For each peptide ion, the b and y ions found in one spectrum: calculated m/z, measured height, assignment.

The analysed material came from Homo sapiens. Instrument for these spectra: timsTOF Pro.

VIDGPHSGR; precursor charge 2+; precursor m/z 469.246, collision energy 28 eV
- 456.2314,26 "y4"
- 553.2841,44 "y5"
- 610.3056,83 "y6"
- 725.3325,100 "y7"
- 838.4166,47 "y8"

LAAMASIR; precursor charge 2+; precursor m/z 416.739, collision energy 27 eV
- 256.1656,40 "b3"
- 288.2030,43 "y2"
- 375.2350,37 "y3"
- 446.2722,51 "y4"
- 577.3126,61 "y5"
- 648.3497,100 "y6"
- 719.3868,59 "y7"

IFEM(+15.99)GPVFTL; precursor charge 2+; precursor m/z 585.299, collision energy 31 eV
- 233.1496,93 "y2"
- 380.2180,46 "y3"
- 390.2024,56 "b3"
- 537.2377,72 "b4"
- 594.2592,59 "b5"
- 633.3607,100 "y6"
- 691.3120,38 "b6"
- 790.3804,52 "b7"
- 909.4387,39 "y8"
- 937.4488,62 "b8"
- 1038.4965,53 "b9"

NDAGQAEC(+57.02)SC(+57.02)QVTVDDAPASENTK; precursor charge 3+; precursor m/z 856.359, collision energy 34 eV
- 230.0771,20 "b2"
- 358.1357,30 "b4"
- 362.2034,41 "y3"
- 486.1943,31 "b5"
- 491.2460,42 "y4"
- 557.2314,31 "b6"
- 573.7673,51 "y11(2+)"
- 578.2780,33 "y5"
- 624.2911,51 "y12(2+)"
- 649.3151,28 "y6"
- 686.2740,60 "b7"
- 746.3679,60 "y7"
- 817.4050,22 "y8"
- 846.3047,39 "b8"
- 932.4319,40 "y9"
- 933.3367,29 "b9"
- 941.4013,34 "y17(2+)"
- 1041.4412,35 "y19(2+)"
- 1047.4589,100 "y10"
- 1093.3673,42 "b10"
- 1146.5273,42 "y11"
- 1221.4259,14 "b11"
- 1247.5750,35 "y12"
- 1320.4944,10 "b12"
- 1346.6434,11 "y13"

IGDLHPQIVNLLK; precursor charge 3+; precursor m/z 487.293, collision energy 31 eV
- 260.1969,18 "y2"
- 286.1397,24 "b3"
- 373.2809,24 "y3"
- 381.2007,17 "b7(2+)"
- 437.7427,18 "b8(2+)"
- 462.7975,26 "y8(2+)"
- 487.3239,58 "y4"
- 531.3269,36 "y9(2+)"
- 536.2827,23 "b5"
- 544.2984,12 "b10(2+)"
- 586.3923,13 "y5"
- 587.8690,21 "y10(2+)"
- 600.8404,17 "b11(2+)"
- 633.3355,17 "b6"
- 645.3824,15 "y11(2+)"
- 673.8932,34 "y12(2+)"
- 699.4763,21 "y6"
- 761.3940,100 "b7"
- 827.5349,25 "y7"
- 874.4781,20 "b8"
- 924.5877,99 "y8"
- 973.5466,16 "b9"
- 1061.6466,20 "y9"
- 1087.5895,29 "b10"
- 1200.6736,15 "b11"

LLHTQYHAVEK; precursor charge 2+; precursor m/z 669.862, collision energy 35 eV
- 465.2820,38 "b4"
- 746.3832,45 "y6"
- 756.4039,100 "b6"
- 874.4418,29 "y7"
- 893.4628,52 "b7"
- 975.4894,96 "y8"
- 1112.5483,56 "y9"